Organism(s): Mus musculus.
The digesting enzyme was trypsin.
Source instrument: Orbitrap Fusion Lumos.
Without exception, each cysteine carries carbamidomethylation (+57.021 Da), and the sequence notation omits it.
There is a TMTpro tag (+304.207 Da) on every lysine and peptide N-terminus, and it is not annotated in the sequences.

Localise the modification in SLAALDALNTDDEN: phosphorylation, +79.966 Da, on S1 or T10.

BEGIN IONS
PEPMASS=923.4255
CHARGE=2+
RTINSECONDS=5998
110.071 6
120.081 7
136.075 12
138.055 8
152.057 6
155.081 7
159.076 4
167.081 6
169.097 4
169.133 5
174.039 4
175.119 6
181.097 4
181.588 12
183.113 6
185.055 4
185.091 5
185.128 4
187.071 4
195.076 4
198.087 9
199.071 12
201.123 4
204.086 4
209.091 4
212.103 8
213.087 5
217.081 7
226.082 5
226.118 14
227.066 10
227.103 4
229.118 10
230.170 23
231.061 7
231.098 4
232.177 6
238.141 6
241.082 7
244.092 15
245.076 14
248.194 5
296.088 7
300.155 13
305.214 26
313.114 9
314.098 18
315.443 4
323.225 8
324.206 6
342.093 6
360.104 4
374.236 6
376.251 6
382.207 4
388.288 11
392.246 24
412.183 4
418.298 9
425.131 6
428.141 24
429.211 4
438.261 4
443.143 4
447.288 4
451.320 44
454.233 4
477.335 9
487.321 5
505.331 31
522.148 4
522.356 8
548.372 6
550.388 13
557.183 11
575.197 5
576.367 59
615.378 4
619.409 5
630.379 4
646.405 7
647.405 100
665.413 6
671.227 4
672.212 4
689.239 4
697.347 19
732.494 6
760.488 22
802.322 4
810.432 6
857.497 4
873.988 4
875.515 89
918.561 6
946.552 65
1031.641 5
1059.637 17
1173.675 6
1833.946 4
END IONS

Position of the modification: T10. Written out: SLAALDALNT[Phospho]DDEN. The assignment to T10 agrees with b4 at 647.405, b6 at 875.515 and b7 at 946.552, while the assignment to S1 does not.

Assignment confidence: confident, 99%
Marked peaks: b4 647.41; b6 875.52; b7 946.55; b3 576.37; b2 505.33; tag ion 305.21; b1 392.25; b5 760.49; b8 1059.64; y2-H2O 244.09; y2-NH3 245.08; ALD internal 300.16; LD internal 229.12; a2 477.34; DD internal 231.06; b9 1173.68; a3 548.37; a5 732.49; a7 918.56; b2-H2O 487.32; a8 1031.64; a4 619.41; y5-H3PO4 575.20; y3-NH3 360.10; DA internal 187.07; b6-H2O 857.50; LD-CO internal 201.12; LA internal 185.13; DA-CO internal 159.08; y7-H3PO4 802.32; y6-H3PO4 689.24